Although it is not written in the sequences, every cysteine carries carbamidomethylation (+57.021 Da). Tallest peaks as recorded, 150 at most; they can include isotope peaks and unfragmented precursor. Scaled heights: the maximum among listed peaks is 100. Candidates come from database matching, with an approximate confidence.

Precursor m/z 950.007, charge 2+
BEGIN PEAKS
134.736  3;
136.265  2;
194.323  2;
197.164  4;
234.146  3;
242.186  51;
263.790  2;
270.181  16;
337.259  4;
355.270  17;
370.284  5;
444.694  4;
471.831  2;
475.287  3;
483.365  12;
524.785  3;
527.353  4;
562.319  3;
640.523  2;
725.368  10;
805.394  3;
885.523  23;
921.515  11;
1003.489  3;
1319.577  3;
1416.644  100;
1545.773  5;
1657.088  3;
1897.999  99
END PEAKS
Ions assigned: y2+ 234.146; b2+ 242.186; b3-H2O+ 337.259; b3+ 355.270; internal-KLK 370.284; y4+ 475.287; b4+ 483.365; y5+ 562.319; y8+ 1003.489; y12+ 1416.644
Plausible peptides:
* LKLKPSDNMFYSLQSK | 0.99
Modified residues: none | Monoisotopic mass: 1897.9972 Da | Bond coverage: 7 of 15 | Protein: Putative fumarate hydratase (fumC, A0A060HQS5) | Position in protein: 254-269 | Neutral mass: 1897.999 Da | Residues the ladder does not order: L1-K2, P5-N8, M9-Y11, L13-Q14, S15-K16

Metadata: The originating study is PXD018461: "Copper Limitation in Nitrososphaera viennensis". Sample: Nitrososphaera viennensis EN76. Experimental condition: strain: EN76; material: cells; treatment: copper limitation (TETA chelator); time: 13 days; extract: TRIzol protein extract. Cleavage enzyme: trypsin. Mass spectrometer: Q Exactive Plus. Processing: isotope clusters collapsed and converted to charge 1; other peaks left as measured.